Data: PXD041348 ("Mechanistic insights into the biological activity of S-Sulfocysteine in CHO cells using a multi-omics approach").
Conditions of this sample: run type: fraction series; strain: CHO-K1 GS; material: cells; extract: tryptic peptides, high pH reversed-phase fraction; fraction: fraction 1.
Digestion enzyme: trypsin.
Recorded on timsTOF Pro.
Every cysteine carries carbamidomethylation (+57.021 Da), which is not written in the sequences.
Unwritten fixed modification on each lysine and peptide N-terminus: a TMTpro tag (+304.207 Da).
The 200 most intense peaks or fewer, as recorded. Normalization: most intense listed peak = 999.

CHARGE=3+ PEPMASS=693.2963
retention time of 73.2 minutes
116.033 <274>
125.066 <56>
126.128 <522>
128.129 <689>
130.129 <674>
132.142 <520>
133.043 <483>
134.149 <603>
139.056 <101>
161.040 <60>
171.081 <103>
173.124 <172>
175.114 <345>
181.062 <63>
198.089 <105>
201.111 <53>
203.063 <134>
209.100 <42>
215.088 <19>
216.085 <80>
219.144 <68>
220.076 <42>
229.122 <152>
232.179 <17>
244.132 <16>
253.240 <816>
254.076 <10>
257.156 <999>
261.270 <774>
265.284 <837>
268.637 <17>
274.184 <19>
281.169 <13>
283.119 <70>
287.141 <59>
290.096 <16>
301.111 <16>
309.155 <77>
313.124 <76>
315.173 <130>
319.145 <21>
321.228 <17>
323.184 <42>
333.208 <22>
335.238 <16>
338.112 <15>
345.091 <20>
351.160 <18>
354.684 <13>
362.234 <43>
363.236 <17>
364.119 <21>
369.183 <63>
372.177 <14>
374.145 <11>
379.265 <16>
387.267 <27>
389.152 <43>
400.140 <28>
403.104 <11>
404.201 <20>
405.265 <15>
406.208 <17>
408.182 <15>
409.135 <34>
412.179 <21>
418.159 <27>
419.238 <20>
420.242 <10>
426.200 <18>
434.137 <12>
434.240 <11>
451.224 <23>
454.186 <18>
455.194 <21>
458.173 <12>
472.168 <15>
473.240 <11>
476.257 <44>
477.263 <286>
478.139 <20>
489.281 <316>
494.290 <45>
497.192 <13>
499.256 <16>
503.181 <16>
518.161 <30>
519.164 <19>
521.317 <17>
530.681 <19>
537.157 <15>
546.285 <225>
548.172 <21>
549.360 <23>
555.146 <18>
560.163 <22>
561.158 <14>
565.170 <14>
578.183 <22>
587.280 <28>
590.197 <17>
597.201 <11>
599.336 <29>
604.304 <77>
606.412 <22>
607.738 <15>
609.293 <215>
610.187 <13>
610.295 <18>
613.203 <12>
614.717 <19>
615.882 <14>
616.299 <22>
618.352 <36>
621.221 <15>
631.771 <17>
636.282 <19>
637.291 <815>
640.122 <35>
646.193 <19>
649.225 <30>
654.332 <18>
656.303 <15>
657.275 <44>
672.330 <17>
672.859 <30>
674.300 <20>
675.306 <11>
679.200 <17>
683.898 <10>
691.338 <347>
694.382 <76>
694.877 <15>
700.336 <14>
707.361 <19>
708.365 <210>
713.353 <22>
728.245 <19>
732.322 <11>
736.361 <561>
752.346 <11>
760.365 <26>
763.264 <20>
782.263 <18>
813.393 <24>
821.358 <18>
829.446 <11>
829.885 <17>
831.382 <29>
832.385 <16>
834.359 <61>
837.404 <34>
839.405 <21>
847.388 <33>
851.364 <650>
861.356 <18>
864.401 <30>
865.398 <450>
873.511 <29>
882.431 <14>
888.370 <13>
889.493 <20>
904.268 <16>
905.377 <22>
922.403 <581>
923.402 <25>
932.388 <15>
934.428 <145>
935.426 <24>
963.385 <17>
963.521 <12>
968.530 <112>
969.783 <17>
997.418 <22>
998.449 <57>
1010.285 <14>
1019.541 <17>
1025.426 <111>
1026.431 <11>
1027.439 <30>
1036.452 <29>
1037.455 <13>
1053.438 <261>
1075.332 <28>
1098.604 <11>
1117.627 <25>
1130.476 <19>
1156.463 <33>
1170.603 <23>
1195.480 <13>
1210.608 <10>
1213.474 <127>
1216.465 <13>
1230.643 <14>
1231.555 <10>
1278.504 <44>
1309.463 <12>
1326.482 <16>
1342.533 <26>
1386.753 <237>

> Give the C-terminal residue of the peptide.
Arginine, R.

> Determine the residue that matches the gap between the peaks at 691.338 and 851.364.
Measured gap 160.026 versus residue mass 160.031: a match to cysteine (C) with carbamidomethylation.

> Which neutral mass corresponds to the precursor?
Neutral mass: 2076.867 Da; formula: (m/z − 1.00728) × 3.

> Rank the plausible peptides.
GDCVECMACSDNTVR
ID confidence: almost certain, 99%

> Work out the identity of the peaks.
257.156 -> y2-NH3, 637.291 -> b3, 128.129 -> reporter, 130.129 -> reporter, 851.364 -> y7, 134.149 -> reporter, 922.403 -> y8, 736.361 -> b4, 126.128 -> reporter, 132.142 -> reporter, 133.043 -> imm(C(cam)), 865.398 -> b5, 691.338 -> y6, 489.281 -> y4, 477.263 -> b2, 1053.438 -> y9, 609.293 -> a3, 708.365 -> a4, 1213.474 -> y10, 1025.426 -> b6, 604.304 -> y5, 362.234 -> b1, 837.404 -> a5, 847.388 -> b5-H2O, 1156.463 -> b7, 587.280 -> y5-NH3, 418.159 -> int. SDNT, 1342.533 -> y11, 923.402 -> y8 M+1, 905.377 -> y8-NH3, 674.300 -> y6-NH3, 274.184 -> y2, 610.295 -> a3 M+1, 363.236 -> b1 M+1, 1195.480 -> y10-H2O, 1026.431 -> b6 M+1, 675.306 -> y6-NH3 M+1

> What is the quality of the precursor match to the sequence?
m/z calculated: 693.2959. Resulting error: +0.6 ppm.

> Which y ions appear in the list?
y2, y4, y5, y6, y7, y8, y9, y10 and y11.

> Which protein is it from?
Mannose-6-phosphate isomerase (Mpi, G3I837), residues 281 to 295.

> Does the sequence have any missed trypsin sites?
Count: 0.